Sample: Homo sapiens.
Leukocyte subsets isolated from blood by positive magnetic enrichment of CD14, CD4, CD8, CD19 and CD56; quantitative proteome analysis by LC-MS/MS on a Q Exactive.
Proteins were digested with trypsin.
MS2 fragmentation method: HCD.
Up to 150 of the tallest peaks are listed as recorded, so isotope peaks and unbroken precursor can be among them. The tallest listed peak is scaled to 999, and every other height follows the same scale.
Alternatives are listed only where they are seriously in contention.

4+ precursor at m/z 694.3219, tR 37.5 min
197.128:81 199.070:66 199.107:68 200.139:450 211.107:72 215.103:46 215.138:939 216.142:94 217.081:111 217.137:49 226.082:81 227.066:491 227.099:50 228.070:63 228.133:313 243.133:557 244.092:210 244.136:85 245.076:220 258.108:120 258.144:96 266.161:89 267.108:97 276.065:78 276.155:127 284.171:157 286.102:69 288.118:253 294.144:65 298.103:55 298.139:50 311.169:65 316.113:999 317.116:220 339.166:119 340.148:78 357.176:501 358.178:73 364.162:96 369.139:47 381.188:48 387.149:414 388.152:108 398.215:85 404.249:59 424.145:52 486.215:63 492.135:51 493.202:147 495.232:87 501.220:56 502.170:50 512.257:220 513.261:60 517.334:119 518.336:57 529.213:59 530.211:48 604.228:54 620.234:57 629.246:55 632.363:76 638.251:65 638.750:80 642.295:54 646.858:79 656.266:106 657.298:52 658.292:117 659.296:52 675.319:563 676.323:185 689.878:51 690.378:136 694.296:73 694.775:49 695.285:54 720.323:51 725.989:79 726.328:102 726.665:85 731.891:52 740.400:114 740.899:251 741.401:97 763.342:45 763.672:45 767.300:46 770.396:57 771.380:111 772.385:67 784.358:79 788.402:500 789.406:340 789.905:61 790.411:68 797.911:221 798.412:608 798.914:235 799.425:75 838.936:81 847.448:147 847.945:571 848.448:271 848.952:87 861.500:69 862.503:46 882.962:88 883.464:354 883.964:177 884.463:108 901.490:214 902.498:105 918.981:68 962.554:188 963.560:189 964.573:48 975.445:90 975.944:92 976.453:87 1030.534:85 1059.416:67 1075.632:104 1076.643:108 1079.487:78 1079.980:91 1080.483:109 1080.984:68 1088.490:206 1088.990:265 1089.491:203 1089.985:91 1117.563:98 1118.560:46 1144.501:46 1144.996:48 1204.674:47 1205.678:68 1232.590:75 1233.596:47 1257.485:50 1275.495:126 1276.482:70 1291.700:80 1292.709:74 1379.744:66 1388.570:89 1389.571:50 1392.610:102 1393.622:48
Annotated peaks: a_2 at 215.138 | a_2 isotope at 216.142 | b_2 at 243.133 | b_2 isotope at 244.136 | y_2-18 at 266.161 | y_2 at 284.171 | b_3-18 at 339.166 | b_3-17 at 340.148 | b_3 at 357.176 | b_3 isotope at 358.178 | int(PEH) at 364.162 | y_3-17 at 381.188 | y_3 at 398.215 | int(ENLE) at 486.215 | int(EPEH) at 493.202 | y_4-17 at 495.232 | y_4 at 512.257 | y_4 isotope at 513.261 | int(YNNH) at 529.213 | int(PEHEY) at 656.266 | y_5-17 at 658.292 | y_5-17 isotope at 659.296 | y_5 at 675.319 | y_5 isotope at 676.323 | y_17^3+ at 725.989 | y_17^3+ isotope at 726.328 | y_17^3+ 2nd isotope at 726.665 | y_6-17 at 771.380 | y_6-17 isotope at 772.385 | int(PEHEYK) at 784.358 | y_6 at 788.402 | y_6 isotope at 789.406 | y_6 2nd isotope at 790.411 | y_7 at 901.490 | y_7 isotope at 902.498 | y_15^2+ at 975.445 | y_15^2+ isotope at 975.944 | y_15^2+ 2nd isotope at 976.453 | y_8 at 1030.534 | y_17-18^2+ at 1079.487 | y_17-18^2+ isotope at 1079.980 | y_17-18^2+ 2nd isotope at 1080.483 | y_17-18^2+ 3rd isotope at 1080.984 | y_17^2+ at 1088.490 | y_17^2+ isotope at 1088.990 | y_17^2+ 2nd isotope at 1089.491 | y_17^2+ 3rd isotope at 1089.985 | y_9 at 1117.563 | y_9 isotope at 1118.560 | y_10 at 1232.590 | y_10 isotope at 1233.596 | y_11 at 1392.610 | y_11 isotope at 1393.622
Call: LENLEPEHEYKC[Carbamidomethyl]DSEILYNNHK, probability 99%
Mods: carbamidomethylation on C12; Monoisotopic mass: 2773.2654 Da; Error: -2.5 ppm; Intensity explained: 40%; Bonds covered: 14 of 21; Source protein: Receptor-type tyrosine-protein phosphatase C (PTPRC, P08575); Location: 356-377; Stretches of unproven order: L1-E2, L4-E5, P6-E7, H8-K11, H21-K22